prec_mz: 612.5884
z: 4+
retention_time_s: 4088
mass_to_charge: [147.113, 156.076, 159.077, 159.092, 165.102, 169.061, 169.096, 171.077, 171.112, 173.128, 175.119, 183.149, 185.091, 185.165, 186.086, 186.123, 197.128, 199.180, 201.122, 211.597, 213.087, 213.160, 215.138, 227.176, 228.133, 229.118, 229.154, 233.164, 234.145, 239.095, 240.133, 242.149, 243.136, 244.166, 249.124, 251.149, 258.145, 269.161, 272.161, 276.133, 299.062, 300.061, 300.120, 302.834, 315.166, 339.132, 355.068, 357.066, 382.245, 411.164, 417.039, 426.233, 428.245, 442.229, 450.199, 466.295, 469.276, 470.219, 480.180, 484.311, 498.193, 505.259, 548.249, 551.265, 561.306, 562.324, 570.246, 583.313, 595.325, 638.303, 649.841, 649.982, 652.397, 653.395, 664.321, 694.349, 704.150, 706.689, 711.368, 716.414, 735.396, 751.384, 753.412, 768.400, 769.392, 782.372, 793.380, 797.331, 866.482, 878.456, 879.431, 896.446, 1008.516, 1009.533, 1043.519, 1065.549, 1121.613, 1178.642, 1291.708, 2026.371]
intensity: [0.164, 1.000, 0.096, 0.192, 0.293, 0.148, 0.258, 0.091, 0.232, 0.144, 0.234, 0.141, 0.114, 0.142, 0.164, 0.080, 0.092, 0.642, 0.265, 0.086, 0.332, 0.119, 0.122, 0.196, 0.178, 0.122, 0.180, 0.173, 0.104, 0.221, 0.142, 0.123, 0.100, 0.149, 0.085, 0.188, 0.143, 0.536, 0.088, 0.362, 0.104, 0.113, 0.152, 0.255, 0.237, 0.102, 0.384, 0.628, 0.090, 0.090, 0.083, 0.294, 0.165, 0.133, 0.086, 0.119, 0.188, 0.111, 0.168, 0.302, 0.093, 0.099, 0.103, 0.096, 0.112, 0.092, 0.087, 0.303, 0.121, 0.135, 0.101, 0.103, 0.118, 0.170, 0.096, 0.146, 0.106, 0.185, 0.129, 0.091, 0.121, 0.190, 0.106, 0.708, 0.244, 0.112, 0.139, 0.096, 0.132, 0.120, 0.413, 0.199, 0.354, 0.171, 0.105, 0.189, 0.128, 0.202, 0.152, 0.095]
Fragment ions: y1 +H = 156.076; y2 +L = 269.161; y3 +L = 382.245; y4 +S = 469.276; y5 +N = 583.313; y6 +Q = 711.368; y7 +G = 768.400; y8 +Q = 896.446; y9 +F = 1043.519; b2 +LI = 227.176; b4 +KE = 484.311; b6 +PA = 652.397; b10 = 1008.516; b11 +L = 1121.613; b11^2+ = 561.306; b13 +LG = 1291.708; y2-H2O = 251.149; y6-NH3 = 694.349; y7-NH3 = 751.384; y8-H2O = 878.456; y8-NH3 = 879.431; b4-H2O = 466.295; b4-NH3^2+ = 234.145; a2 = 199.180; internal SGL-H2O = 240.133; internal SGL = 258.145; internal NSL = 315.166; internal KEPA = 426.233; internal NSLL = 428.245; internal PDSGL = 470.219
First choice: LIKEPAPDSGLLGLFQGQNSLLH (secure, 99%)
Elemental formula: C111H179N29O33; Monoisotopic mass: 2446.3220 Da; Intensity explained: 41%; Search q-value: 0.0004; Organism: Homo sapiens; Measured neutral mass: 2446.324 Da; Order not fixed by the main ion series: K3-E4, P5-A6, P7-G10, L12-G13

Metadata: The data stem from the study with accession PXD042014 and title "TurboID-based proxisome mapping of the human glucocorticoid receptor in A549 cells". The biological material was derived from Homo sapiens. The sample: strain: A549; material: cells; extract: streptavidin pull-down of biotinylated proteins. Protease: trypsin. The measurements used Q Exactive HF as the mass spectrometer and HCD for fragmentation.